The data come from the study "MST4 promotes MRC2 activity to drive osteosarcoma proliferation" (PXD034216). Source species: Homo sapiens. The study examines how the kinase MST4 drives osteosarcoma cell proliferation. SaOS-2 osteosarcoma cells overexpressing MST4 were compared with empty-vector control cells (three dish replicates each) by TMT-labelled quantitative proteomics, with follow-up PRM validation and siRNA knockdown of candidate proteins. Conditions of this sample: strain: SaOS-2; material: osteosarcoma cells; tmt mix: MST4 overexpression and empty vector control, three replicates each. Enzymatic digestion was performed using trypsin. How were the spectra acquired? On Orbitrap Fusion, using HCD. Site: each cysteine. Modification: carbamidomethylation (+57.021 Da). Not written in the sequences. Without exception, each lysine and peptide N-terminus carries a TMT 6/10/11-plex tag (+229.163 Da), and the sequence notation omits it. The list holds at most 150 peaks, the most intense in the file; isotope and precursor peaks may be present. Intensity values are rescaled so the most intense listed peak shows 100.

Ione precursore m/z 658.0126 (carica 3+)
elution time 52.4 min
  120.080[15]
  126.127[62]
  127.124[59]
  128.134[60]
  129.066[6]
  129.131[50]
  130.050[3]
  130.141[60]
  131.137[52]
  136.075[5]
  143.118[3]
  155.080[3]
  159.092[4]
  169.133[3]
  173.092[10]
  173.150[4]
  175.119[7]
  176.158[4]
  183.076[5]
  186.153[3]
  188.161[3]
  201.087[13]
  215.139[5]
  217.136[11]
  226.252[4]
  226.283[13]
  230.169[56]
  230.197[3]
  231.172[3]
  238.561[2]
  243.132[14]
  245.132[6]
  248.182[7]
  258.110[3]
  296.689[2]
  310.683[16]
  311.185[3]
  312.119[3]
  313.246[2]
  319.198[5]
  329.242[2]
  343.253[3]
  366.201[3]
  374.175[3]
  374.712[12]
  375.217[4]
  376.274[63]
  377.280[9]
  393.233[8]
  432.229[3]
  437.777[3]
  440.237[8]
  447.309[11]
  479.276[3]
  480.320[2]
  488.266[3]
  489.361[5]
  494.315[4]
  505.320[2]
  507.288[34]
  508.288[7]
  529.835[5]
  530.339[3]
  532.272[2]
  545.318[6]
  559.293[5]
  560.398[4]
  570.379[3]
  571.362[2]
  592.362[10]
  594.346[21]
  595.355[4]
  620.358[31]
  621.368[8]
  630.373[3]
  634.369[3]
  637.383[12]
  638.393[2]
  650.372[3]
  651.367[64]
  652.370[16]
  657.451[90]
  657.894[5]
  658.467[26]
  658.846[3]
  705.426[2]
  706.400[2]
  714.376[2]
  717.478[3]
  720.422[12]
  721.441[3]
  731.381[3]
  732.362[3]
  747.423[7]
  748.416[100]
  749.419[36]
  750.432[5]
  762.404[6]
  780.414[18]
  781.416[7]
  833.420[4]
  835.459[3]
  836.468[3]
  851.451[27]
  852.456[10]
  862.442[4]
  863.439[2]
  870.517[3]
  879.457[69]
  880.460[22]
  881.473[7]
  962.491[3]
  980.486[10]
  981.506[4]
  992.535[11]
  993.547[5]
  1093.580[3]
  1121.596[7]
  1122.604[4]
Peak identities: tag reporter = 126.127; tag reporter = 127.124; tag reporter = 128.134; tag reporter = 129.131; tag reporter = 130.141; tag reporter = 131.137; Y immonium = 136.075; int. EA-28 = 173.092; int. EA-18 = 183.076; int. EA = 201.087; int. LE-28 = 215.139; int. ML-28 = 217.136; intact tag = 230.169; intact tag isotope = 231.172; int. LE = 243.132; int. ML = 245.132; int. MLE = 374.175; y1 = 376.274; y1 isotope = 377.280; b1 = 393.233; a2 = 479.276; a3 = 592.362; y3 = 594.346; y3 isotope = 595.355; b3 = 620.358; y4 = 651.367; y4 isotope = 652.370; a4 = 720.422; b4-17 = 731.381; b4 = 748.416; b4 isotope = 749.419; y5-18 = 762.404; y5 = 780.414; y5 isotope = 781.416; y6 = 851.451; y6 isotope = 852.456; b5-17 = 862.442; b5-17 isotope = 863.439; b5 = 879.457; b5 isotope = 880.460; y7-18 = 962.491; y7 = 980.486; b6 = 992.535; y8 = 1093.580; b7 = 1121.596; b7 isotope = 1122.604
Proposed sequence: YNLQMLEAEGSMK
Probability: 99%
Elemental formula: C80[13C]8H144N18[15N]2O26S2 | Monoisotopic mass: 1971.0211 Da | Precursor mass error: -2.6 ppm | Share of listed intensity explained: 69% | Bonds covered: 10 of 12 | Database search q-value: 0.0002 | Taxon: Homo sapiens | Observed mass: 1971.016 Da | Residues the ladder does not order: N2-L3, S11-M12